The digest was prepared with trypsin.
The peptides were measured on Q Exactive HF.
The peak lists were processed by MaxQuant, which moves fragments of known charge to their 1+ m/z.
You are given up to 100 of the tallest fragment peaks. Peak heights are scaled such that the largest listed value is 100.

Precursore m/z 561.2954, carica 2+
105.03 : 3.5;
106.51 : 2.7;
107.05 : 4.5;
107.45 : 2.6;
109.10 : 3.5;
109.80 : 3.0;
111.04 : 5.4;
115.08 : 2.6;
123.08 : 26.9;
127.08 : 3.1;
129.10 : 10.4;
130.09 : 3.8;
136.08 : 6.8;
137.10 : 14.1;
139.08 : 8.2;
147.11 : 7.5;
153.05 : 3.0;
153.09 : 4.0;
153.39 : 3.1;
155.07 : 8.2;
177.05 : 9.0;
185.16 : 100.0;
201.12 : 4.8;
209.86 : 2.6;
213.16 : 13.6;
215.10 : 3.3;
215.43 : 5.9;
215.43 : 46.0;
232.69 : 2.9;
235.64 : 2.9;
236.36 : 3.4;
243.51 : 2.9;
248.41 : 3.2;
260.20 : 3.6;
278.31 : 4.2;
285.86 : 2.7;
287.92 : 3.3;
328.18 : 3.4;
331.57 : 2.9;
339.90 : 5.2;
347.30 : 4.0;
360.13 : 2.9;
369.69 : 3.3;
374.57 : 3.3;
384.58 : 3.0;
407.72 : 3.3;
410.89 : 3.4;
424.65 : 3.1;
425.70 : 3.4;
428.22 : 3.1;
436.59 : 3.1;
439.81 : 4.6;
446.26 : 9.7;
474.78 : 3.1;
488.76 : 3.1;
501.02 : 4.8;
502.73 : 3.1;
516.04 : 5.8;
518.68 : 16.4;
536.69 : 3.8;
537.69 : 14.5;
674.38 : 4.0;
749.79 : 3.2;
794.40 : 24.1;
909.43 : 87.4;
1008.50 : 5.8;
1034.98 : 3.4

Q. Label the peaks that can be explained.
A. 129.10 = y(1)-H2O, 130.09 = y(1)-NH3, 136.08 = Imm-Y, 147.11 = y(1), 185.16 = a(2), 213.16 = b(2), 215.10 = VD internal, 260.20 = y(2), 328.18 = b(3), 428.22 = QGEL internal, 446.26 = y(4), 794.40 = y(7), 909.43 = y(8), 1008.50 = y(9)

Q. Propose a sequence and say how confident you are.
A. LVDGYQGELK (99%)

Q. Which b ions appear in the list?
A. b2 and b3.